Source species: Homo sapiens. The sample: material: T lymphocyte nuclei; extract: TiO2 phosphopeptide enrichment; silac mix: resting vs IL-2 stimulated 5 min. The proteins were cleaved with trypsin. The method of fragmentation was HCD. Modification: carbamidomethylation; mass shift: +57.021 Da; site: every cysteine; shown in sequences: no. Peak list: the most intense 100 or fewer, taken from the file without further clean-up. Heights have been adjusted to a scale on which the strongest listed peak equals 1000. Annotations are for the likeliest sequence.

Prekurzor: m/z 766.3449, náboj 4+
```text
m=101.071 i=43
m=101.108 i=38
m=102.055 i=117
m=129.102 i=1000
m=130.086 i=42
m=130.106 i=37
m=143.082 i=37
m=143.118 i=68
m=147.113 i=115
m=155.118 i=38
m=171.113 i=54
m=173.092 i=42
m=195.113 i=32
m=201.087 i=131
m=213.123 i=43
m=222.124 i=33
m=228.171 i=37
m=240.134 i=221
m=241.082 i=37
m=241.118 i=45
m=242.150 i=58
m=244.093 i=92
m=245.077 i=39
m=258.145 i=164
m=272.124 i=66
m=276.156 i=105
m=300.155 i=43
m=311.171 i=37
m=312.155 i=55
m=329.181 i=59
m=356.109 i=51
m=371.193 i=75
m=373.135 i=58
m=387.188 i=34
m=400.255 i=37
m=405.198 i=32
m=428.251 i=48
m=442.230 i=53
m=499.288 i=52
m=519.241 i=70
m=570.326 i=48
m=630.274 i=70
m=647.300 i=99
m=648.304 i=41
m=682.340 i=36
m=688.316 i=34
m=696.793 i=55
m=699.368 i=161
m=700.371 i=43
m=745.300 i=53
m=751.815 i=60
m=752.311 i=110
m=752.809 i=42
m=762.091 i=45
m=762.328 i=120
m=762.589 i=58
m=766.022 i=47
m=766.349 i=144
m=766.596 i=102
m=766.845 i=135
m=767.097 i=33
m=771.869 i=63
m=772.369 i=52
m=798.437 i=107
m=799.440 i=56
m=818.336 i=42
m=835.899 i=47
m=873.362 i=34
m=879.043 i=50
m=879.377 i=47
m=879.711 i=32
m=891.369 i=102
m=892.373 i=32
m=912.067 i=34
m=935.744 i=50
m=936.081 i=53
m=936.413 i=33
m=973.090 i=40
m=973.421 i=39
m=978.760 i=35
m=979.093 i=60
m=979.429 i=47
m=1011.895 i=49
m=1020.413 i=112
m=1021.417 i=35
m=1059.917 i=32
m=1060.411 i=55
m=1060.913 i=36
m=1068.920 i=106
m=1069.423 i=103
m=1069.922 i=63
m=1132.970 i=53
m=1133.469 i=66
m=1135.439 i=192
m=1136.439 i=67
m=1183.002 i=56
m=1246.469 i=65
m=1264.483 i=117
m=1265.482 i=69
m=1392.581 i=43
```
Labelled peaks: 129.10 y1-H2O+, 240.13 b2-H2O+, 1135.44 y9+, 258.15 b2+, 699.37 b7+, 766.35 prec++++, 766.85 prec++++ 2nd isotope, 201.09 int. EA, 762.33 y6+, 102.06 E immonium, 1264.48 y10+, 147.11 y1+, 1020.41 y8+, 752.31 y12-NH3++, 798.44 b8+, 1068.92 y17++, 276.16 y2+, 1069.42 y17++ isotope, 766.60 prec++++ isotope, 891.37 y7+, 647.30 y5+, 244.09 int. NE, 371.19 int. EAVA, 630.27 y5-NH3+, 519.24 y4+, 1265.48 y10+ isotope, 143.12 int. AV-CO, 1136.44 y9+ isotope, 1133.47 y18++ isotope, 272.12 int. AAE, 1246.47 y10-H2O+, 1069.92 y17++ 2nd isotope, 771.87 b14++, 751.82 y12-H2O++, 979.09 y25+++ isotope, 329.18 b3+, 242.15 int. AVA, 373.14 int. NEE, 799.44 b8+ isotope, 312.16 b3-NH3+, 696.79 y11++, 1060.41 y17-NH3++, 171.11 int. AV, 1132.97 y18++, 745.30 y6-NH3+, 936.08 y24+++ isotope, 772.37 b14++ isotope, 499.29 b5+, 879.04 y22+++, 935.74 y24+++, 1011.90 y16++, 428.25 b4+, 570.33 b6+, 835.90 b15++, 879.38 y22+++ isotope, 979.43 y25+++ 2nd isotope, 762.09 prec-NH3++++, 241.12 b2-NH3+, 1392.58 y11+, 101.07 Q immonium, 700.37 b7+ isotope, 300.16 int. EAV, 130.09 y1-NH3+, 818.34 y13++, 173.09 int. EA-CO, 752.81 y12-NH3++ isotope, 648.30 y5+ isotope, 245.08 int. ED, 101.11 a1+, 400.26 a4+, 228.17 int. VK, 130.11 y1-H2O+ isotope, 311.17 b3-H2O+, 143.08 int. AA, 682.34 b7-NH3+, 1060.91 y17-NH3++ isotope, 978.76 y25+++, 1021.42 y8+ isotope, 387.19 y3-H2O+, 873.36 y7-H2O+, 912.07 y23+++, 767.10 prec++++ 3rd isotope, 936.41 y24+++ 2nd isotope, 405.20 y3+, 1059.92 y17-H2O++, 892.37 y7+ isotope, 879.71 y22+++ 2nd isotope
Proposed peptide: KEAVAAEVKNEEEDQKEDEEDQNEEK
Assignment confidence: firm
Chemical formula: C123H196N34O57
Calculated mass: 3061.3484 Da
Precursor error: +0.7 ppm
Protein: High mobility group nucleosome-binding domain-containing protein 5 (HMGN5, P82970)
Location: 116-141
Taxon: Homo sapiens
Observed mass: 3061.350 Da
Residues the ladder does not order: none